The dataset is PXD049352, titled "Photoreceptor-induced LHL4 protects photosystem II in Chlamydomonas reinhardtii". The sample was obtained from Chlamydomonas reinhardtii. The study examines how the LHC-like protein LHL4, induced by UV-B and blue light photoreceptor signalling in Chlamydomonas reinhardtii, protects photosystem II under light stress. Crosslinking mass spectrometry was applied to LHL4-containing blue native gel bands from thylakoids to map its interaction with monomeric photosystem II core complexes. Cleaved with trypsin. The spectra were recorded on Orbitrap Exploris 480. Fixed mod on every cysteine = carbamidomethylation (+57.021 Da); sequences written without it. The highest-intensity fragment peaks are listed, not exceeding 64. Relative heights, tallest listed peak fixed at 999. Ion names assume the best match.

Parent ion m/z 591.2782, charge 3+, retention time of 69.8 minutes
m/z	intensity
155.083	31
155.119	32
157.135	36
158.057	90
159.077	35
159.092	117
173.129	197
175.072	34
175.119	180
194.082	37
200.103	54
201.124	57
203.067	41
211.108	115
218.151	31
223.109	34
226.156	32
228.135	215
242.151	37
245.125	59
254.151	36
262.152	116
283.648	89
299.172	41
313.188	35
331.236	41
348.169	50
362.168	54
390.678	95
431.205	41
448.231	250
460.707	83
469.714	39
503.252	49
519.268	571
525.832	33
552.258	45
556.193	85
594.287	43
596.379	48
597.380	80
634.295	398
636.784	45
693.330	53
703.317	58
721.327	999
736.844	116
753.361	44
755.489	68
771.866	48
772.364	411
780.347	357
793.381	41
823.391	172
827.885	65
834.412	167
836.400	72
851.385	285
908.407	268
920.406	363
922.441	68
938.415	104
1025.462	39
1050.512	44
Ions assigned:
175.119 → y1
262.152 → y2
448.231 → y3
519.268 → y4
634.295 → y5
721.327 → y6
834.412 → y7
228.135 → b2
299.172 → b3
780.347 → b8
851.385 → b9
938.415 → b10
245.125 → y2-NH3
431.205 → y3-NH3
703.317 → y6-H2O
211.108 → b2-NH3
920.406 → b10-H2O
823.391 → a9
159.077 → int AS
173.129 → int SL-CO
175.072 → int SD-CO
200.103 → int QA
201.124 → int SL
203.067 → int SD
159.092 → immonium W
Best candidate: VQASLAEGASLSDAWSR with an aluminium ion in place of three protons (+23.958 Da); the site is not settled
Estimated confidence: strong, 90%
Alternatives: -
Species: Chlamydomonas reinhardtii; Observed mass: 1770.813 Da